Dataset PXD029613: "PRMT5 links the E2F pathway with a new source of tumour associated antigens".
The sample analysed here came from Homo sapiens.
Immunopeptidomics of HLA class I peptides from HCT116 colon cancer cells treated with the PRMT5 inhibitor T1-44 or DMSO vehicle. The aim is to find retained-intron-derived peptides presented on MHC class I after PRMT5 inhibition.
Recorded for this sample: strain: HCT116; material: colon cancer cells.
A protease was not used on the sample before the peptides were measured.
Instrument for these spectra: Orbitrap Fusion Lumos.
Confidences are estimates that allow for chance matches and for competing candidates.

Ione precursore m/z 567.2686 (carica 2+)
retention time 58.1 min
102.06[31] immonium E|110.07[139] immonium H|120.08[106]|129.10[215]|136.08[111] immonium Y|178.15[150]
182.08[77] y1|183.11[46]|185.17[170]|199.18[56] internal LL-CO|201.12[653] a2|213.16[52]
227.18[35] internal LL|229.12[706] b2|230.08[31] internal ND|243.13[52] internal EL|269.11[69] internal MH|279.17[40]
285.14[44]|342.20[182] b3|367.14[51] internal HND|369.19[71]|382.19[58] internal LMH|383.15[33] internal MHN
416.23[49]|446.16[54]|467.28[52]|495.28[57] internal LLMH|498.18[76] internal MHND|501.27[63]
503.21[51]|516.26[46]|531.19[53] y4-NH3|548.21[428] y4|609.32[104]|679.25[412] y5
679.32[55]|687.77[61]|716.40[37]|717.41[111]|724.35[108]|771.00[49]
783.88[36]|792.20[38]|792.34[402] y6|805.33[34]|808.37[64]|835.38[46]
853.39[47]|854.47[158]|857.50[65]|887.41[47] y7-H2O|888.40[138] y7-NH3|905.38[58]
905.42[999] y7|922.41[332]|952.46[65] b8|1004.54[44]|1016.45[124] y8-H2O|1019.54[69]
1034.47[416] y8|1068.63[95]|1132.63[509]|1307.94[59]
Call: VELLMHNDY
Chance of being right: 0.99
Modifications: none; Monoisotopic mass: 1132.5223 Da; Precursor error: +0.3 ppm; Intensity explained: 62%; Neutral mass: 1132.523 Da; Order not fixed by the main ion series: H6-D8
Likely interfering peptide: VLNEYFHNV [z=2] - 213.16 b2, 369.19 y3, 516.26 y4, 679.32 y5, 808.37 y6, 922.41 y7